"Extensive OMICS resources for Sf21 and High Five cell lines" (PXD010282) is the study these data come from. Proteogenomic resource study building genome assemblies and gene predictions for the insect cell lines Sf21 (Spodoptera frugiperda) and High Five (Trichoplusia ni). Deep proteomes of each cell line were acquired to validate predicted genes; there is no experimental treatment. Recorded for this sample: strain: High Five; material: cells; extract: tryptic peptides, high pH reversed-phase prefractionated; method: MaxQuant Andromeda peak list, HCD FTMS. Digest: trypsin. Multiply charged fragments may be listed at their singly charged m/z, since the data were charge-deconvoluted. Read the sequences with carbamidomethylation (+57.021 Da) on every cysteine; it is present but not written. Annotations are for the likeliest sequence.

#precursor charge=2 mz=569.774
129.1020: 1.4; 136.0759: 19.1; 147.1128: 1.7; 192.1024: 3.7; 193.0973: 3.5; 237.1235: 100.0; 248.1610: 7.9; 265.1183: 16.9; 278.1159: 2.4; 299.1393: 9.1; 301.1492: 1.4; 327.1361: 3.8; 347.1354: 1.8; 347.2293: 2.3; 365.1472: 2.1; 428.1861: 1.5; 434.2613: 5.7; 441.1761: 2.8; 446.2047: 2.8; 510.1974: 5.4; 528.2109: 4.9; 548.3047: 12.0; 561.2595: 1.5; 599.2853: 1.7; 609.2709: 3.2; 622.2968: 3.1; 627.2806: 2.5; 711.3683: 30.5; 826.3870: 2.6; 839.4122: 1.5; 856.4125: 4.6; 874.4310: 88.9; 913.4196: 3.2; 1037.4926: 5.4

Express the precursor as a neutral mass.
Using (m/z − 1.00728) × 2, the mass is 1137.533 Da.

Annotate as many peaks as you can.
y1-H2O 129.1020, imm Y 136.0759, y1 147.1128, a2 237.1235, y2 248.1610, b2 265.1183, int. YN 278.1159, int. YY-CO 299.1393, int. NSV 301.1492, int. YY 327.1361, int. YNS-H2O 347.1354, y3 347.2293, int. YNS 365.1472, b3 428.1861, y4 434.2613, int. YYN 441.1761, int. YYNS 528.2109, y5 548.3047, prec-NH3++ 561.2595, y6 711.3683, y7-H2O 856.4125, y7 874.4310, y8 1037.4926

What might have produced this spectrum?
TYYYNSVTK 99%